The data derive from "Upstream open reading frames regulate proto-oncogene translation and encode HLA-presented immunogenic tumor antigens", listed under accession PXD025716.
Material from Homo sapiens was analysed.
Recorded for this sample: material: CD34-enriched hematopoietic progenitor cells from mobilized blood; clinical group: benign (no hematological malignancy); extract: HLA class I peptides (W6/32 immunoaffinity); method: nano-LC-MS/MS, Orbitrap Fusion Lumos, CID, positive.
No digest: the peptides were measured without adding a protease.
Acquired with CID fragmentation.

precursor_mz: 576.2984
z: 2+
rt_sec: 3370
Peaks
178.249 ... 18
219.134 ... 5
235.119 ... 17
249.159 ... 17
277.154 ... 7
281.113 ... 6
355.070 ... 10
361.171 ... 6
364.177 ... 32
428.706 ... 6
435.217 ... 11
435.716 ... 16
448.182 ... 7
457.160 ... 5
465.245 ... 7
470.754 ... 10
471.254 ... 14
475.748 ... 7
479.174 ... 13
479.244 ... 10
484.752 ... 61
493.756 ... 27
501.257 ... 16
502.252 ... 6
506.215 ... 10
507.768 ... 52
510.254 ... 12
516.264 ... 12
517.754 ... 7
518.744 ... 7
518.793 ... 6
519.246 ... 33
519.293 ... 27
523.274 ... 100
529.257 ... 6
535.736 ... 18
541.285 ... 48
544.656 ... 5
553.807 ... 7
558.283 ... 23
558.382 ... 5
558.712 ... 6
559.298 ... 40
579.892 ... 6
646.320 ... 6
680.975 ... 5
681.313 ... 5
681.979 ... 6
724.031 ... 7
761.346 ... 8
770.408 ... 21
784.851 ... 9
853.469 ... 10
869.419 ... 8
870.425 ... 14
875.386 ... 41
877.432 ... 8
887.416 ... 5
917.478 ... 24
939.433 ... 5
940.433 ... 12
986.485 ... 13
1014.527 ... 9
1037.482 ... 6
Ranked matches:
1) HPFFKTIDF - 99%
Elemental formula: C58H78N12O13
Intensity explained: 28%
Bond coverage: 6 of 8
Protein: Serine/threonine-protein kinase LATS1 (LATS1, O95835)
Residues: 1007-1015
Precursor neutral mass: 1150.582 Da
Assignments: 235.119: b2, 281.113: y2, 364.177: b3-18, 484.752: b8-18^2+, 493.756: b8^2+, 501.257: a4, 507.768: y8^2+, 529.257: b4, 770.408: y6, 853.469: b7-18, 917.478: y7, 1014.527: y8